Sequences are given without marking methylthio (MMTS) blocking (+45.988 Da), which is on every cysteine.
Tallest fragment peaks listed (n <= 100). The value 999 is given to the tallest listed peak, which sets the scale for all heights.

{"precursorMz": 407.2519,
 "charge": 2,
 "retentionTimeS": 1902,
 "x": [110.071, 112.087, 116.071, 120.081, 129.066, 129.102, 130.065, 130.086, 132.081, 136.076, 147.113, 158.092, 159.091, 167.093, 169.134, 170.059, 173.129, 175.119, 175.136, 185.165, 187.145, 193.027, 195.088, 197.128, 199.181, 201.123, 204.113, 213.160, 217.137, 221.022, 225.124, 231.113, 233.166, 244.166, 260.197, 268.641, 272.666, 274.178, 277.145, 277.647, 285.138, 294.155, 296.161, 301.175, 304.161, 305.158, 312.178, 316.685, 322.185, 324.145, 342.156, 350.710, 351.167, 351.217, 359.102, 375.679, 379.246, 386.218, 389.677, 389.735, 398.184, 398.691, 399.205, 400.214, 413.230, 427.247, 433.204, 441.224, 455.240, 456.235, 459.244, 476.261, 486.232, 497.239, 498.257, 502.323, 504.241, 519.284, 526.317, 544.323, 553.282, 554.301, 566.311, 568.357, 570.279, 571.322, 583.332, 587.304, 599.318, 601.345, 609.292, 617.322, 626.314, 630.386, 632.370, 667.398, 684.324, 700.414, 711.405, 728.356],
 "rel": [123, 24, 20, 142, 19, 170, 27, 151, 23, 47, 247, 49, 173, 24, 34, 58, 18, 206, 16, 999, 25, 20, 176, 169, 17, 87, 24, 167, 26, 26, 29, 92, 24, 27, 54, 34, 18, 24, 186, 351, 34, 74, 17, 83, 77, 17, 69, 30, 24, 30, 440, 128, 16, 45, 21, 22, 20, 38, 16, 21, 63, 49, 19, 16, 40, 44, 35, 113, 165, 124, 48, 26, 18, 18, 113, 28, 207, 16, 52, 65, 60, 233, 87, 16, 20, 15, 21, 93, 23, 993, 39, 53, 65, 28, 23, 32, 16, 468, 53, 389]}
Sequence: LVGHFIK
Confidence: probable
Formula: C40H64N10O8
Monoisotopic mass: 812.4909 Da
Precursor mass error: -2.0 ppm
Share of listed intensity explained: 52%
Cleavages seen: 5 of 6
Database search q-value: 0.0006
Labelled peaks: 110.071 = immonium H | 120.081 = immonium F | 129.102 = y1-H2O | 130.086 = y1-NH3 | 147.113 = y1 | 167.093 = internal GH-CO | 185.165 = a2 | 195.088 = internal GH | 213.160 = b2 | 260.197 = y2 | 272.666 = y4²⁺ | 294.155 = internal VGH | 301.175 = y5²⁺ | 342.156 = internal GHF | 350.710 = y6²⁺ | 441.224 = internal VGHF | 455.240 = internal GHFI | 526.317 = y4-H2O | 544.323 = y4 | 601.345 = y5 | 667.398 = b6 | 700.414 = y6

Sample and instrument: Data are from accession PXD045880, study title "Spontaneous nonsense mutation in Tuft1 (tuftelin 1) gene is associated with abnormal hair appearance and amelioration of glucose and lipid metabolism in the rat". Taxon: Rattus norvegicus. The sample: strain: BXH6 recombinant inbred; material: liver; genotype: Tuft1 nonsense mutant. The peptides come from proteins digested with trypsin. Instrument used: Orbitrap Exploris 480. Fragmentation used: HCD.